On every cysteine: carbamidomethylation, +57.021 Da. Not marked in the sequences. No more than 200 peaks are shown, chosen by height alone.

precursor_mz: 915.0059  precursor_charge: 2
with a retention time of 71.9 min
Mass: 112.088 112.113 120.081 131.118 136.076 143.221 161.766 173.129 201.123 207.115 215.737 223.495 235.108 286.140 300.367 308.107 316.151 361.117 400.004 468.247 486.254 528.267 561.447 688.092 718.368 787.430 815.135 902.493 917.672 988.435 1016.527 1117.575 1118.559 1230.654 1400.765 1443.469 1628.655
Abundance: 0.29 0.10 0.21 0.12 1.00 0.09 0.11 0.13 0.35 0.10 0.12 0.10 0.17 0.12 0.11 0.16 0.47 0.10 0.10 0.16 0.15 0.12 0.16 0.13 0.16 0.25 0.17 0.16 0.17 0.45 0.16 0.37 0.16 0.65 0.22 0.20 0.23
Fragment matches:
718.368	y7
1016.527	y10
1117.575	y11
1230.654	y12
1400.765	y14
201.123	b2
316.151	b3
486.254	b5
468.247	b5-H2O
173.129	a2
286.140	DIG internal
Peptide: SIDIGILTANIVNAATDK
Posterior probability: 90%
Modifications: none
Error: +1.7 ppm
Explained intensity: 37%
Cleavages seen: 8 of 17
Neutral mass: 1827.997 Da
Order taken from the database: S1-I2, A9-I11, V12-K18

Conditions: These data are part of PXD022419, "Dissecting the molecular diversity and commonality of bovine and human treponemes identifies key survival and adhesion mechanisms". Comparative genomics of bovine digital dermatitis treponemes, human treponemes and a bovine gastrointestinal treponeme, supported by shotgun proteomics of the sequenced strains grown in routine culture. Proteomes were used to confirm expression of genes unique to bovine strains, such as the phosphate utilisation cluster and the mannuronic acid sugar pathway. Proteins were digested with trypsin. Which instrument? Q Exactive.